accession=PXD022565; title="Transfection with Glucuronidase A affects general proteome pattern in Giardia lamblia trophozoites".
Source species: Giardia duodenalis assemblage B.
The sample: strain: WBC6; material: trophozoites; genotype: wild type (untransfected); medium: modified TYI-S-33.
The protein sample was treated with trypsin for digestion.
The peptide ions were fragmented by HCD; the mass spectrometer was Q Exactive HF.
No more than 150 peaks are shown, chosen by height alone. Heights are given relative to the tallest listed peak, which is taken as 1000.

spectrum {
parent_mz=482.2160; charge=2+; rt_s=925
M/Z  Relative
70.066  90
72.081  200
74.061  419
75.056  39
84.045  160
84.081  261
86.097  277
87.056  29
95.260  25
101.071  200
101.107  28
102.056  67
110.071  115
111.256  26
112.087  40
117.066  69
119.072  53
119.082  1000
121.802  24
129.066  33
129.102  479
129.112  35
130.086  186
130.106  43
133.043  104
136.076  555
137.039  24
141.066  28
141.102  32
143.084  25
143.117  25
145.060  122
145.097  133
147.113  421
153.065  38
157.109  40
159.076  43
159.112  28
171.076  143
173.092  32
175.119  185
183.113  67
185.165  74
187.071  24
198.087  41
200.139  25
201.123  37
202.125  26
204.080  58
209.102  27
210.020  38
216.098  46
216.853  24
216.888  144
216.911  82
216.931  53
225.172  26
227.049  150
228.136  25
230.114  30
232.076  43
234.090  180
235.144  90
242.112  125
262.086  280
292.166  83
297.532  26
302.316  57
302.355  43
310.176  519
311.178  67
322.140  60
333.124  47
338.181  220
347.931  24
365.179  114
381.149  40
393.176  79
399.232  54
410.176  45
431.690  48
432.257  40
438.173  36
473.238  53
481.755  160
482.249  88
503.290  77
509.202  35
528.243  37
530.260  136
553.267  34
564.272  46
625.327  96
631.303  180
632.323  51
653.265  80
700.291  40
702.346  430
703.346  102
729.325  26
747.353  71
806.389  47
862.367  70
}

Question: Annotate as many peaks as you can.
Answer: 74.061 (a1) | 84.081 (immonium K-17) | 101.107 (immonium K) | 129.102 (y1-18) | 130.086 (y1-17) | 130.106 (y1-18+i) | 133.043 (immonium C(cam)) | 136.076 (immonium Y) | 147.113 (y1) | 230.114 (int ATG) | 234.090 (a2) | 262.086 (b2) | 292.166 (y2-18) | 310.176 (y2) | 311.178 (y2+i) | 322.140 (int TGY) | 333.124 (b3) | 393.176 (int ATGY) | 431.690 (y7^2) | 473.238 (y3) | 530.260 (y4) | 631.303 (y5) | 702.346 (y6) | 703.346 (y6+i) | 862.367 (y7)

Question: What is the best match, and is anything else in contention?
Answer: TC[+57.0215]ATGYYK
Assignment confidence: near certain

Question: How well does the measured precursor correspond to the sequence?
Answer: The error is +0.7 ppm, given a calculated m/z of 482.2157.

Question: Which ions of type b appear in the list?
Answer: b2 and b3.

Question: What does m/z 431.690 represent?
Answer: m/z 431.690 is identified as y7^2, representing the last 7 residues (CATGYYK), charge 2+.